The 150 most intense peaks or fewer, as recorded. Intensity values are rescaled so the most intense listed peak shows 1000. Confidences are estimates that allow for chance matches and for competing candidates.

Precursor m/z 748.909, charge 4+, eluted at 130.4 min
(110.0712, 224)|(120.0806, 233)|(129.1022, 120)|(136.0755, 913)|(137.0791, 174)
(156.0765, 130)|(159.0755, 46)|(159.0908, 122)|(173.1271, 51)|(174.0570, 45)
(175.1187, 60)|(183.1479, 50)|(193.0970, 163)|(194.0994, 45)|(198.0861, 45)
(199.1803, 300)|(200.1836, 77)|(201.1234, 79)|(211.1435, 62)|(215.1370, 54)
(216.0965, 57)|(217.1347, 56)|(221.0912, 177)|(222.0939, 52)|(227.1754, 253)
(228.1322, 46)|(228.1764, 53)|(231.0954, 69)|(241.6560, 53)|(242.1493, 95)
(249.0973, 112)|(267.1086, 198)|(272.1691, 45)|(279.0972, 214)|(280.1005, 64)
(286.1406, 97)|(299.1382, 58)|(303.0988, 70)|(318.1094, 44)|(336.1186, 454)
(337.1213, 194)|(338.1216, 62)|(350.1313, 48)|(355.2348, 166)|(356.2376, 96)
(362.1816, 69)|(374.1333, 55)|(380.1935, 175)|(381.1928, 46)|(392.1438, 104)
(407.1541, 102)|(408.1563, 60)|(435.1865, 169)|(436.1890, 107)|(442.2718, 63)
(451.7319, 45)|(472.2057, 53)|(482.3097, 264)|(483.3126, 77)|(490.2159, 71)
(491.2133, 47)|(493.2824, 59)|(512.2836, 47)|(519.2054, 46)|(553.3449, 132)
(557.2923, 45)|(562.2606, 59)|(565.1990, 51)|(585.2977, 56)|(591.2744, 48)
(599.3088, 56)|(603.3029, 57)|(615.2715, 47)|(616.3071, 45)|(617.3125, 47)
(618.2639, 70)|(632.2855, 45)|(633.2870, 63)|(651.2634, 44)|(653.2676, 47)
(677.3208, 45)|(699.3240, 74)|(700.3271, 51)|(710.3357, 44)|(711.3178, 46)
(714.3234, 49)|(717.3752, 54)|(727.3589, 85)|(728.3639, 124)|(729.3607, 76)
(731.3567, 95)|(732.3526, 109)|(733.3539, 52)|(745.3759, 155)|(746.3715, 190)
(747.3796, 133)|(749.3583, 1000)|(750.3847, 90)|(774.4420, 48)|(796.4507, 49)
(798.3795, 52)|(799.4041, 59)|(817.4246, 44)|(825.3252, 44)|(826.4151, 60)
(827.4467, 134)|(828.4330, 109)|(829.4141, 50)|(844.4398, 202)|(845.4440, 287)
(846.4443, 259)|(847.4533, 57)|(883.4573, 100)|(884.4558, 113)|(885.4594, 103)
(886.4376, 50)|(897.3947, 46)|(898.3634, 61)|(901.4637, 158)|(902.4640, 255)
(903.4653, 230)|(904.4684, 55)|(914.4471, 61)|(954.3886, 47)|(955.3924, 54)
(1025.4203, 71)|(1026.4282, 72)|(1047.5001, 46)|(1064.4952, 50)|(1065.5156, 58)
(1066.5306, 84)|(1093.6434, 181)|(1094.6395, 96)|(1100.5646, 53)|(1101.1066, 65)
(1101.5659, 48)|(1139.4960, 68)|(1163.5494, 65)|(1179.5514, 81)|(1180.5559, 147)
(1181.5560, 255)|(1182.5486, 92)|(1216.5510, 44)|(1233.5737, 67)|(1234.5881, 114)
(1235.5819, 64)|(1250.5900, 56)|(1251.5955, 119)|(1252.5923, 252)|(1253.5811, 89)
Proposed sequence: LGDLWTLDIETLTWNKPSLSGVAPLPR (90%)
Modifications: none; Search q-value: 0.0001; Protein match: Host cell factor 1 (Hcfc1, Q61191); Species: Mus musculus; Stretches of unproven order: L1-D3, L4-W5, T6-D8, I9-K16, P17-L19, S20-V22, P24-L25
Fragment matches:
159.0908  imm. W
175.1187  y1+
241.6560  y4++
272.1691  y2+
286.1406  b3+
482.3097  y4+
483.3126  y4+ isotope
553.3449  y5+
585.2977  b5+
796.4507  y8+
914.4471  b8+
1093.6434  y11+
1094.6395  y11+ isotope

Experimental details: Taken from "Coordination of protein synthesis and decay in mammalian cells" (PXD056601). In terms of species, the sample is from Mus musculus. Protein digestion was performed with trypsin. MS2 spectra: HCD, acquired on Orbitrap Exploris 480.